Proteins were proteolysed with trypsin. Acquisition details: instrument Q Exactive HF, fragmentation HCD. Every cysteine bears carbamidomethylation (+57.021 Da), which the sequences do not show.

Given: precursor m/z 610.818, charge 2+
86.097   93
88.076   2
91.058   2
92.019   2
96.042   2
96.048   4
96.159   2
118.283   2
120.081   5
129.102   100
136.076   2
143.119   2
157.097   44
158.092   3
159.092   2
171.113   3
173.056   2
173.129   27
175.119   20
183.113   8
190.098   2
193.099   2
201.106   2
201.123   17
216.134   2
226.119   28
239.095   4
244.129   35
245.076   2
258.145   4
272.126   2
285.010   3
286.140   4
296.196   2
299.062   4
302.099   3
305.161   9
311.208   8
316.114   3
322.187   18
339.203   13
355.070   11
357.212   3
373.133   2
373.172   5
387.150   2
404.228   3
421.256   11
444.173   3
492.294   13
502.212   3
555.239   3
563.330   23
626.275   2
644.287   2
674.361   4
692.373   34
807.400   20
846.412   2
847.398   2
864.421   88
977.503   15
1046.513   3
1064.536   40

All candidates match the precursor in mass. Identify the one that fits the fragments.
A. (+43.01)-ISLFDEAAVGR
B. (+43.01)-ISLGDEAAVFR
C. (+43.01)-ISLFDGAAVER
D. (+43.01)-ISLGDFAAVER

Candidate B, (+43.01)-ISLGDEAAVFR.

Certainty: fairly high
Annotation: y1 at 175.119, y2 at 322.187, y3 at 421.256, y4 at 492.294, y5 at 563.330, y6 at 692.373, y7 at 807.400, y8 at 864.421, y9 at 977.503, y10 at 1064.536, b1 at 157.097, b2 at 244.129, b3 at 357.212, b10 at 1046.513, y1-NH3 at 158.092, y2-NH3 at 305.161, y3-NH3 at 404.228, y6-H2O at 674.361, y8-H2O at 846.412, y8-NH3 at 847.398, b2-H2O at 226.119, b3-H2O at 339.203, a1 at 129.102, a2 at 216.134, int LG-CO at 143.119, int LG at 171.113, int GD at 173.056, int SL-CO at 173.129, int SL-H2O at 183.113, int SL at 201.123, int DE at 245.076, int SLG at 258.145, int EAA at 272.126, int LGD at 286.140, int GDE at 302.099, int DEA at 316.114, int GDEA at 373.133, int SLGD at 373.172, int DEAA at 387.150, immonium L/I at 86.097, immonium F at 120.081